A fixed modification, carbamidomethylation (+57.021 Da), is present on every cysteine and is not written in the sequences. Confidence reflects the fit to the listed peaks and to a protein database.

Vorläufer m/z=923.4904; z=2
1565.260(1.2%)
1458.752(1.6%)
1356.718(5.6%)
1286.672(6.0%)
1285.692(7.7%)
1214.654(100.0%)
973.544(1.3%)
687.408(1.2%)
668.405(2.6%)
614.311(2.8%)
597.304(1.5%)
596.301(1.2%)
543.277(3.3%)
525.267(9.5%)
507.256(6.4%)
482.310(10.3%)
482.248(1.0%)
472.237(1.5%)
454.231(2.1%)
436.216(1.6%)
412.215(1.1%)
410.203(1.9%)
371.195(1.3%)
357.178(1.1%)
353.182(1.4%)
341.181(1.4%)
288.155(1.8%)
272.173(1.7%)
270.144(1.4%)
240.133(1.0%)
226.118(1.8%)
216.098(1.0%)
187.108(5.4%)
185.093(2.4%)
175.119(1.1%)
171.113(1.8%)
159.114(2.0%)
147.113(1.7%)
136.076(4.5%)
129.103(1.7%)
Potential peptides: {"SVTTTAAPGSGTFSVPLPR": 0.99}
Modified residues: none | Molecular formula: C81H132N22O27 | Theoretical neutral mass: 1844.9632 Da | Share of listed intensity explained: 75% | Order not fixed by the main ion series: S1-V2, P8-S10, G11-F13, S14-V15, P16-L17
Peak assignments:
- a2, 159.114
- y1, 175.119
- b2, 187.108
- internal APG, 226.118
- internal AAP, 240.133
- b3-H2O, 270.144
- y2, 272.173
- b3, 288.155
- internal TAAP, 341.181
- b4-H2O, 371.195
- b5-H2O, 472.237
- y4, 482.310
- b6-H2O, 543.277
- b7-H2O, 614.311
- y6, 668.405
- y9, 973.544
- y12, 1214.654
- y13, 1285.692
- y14, 1356.718

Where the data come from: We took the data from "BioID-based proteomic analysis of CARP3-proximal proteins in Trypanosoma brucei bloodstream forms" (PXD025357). Source organism: Trypanosoma brucei. The peptides result from digestion with trypsin. The data come from Q Exactive. Fragment peaks have been charge-reduced to 1+ wherever their charge could be determined.